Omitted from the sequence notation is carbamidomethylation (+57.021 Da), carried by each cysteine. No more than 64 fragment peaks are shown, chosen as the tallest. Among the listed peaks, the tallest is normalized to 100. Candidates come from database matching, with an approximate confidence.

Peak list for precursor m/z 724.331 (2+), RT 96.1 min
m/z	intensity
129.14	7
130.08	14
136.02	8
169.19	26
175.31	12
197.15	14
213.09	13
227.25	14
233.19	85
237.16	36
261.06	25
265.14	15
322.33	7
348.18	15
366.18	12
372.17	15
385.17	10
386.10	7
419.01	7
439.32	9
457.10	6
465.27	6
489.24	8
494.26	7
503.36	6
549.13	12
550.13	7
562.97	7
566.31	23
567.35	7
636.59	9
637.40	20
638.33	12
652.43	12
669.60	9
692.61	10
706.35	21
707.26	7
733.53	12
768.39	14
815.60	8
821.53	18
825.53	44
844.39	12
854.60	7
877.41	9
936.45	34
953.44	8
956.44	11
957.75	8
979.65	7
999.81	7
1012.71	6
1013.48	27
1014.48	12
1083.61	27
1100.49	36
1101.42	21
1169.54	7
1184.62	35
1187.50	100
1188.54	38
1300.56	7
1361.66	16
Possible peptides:
1) M(ox)ISSGMGMAPFFR, 99%
Calculated monoisotopic mass: 1446.6458 Da
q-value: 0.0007
Protein: Crystallin, beta A1, like 1 (cryba1l1, A0A8M1N5I8)
Location: 13-25
Neutral mass: 1446.647 Da
Order not fixed by the main ion series: P10-F11
Peak labels:
* 175.31 = y1
* 322.33 = y2
* 566.31 = y4
* 637.40 = y5
* 768.39 = y6
* 385.17 = y6++
* 825.53 = y7
* 956.44 = y8
* 1013.48 = y9
* 1100.49 = y10
* 1187.50 = y11
* 1300.56 = y12
* 261.06 = b2
* 348.18 = b3
* 1169.54 = y11-H2O
* 233.19 = a2
* 567.35 = y4 M+1
* 1014.48 = y9 M+1
* 1101.42 = y10 M+1
* 1188.54 = y11 M+1

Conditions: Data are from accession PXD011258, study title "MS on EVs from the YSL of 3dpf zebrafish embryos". Sampled organism(s): Danio rerio. Embryos dissociated with collagenase I; exosomes isolated from supernatant by ultracentrifugation; GFP-trap enrichment; nanoLC C18 100 min gradient on Orbitrap Fusion, HCD with ion trap MS2. Sample conditions: material: extracellular vesicles. The protein sample was treated with trypsin for digestion. How were the spectra acquired? On LTQ Orbitrap, using HCD. Low-resolution MS/MS; allow 0.5 m/z on fragment masses.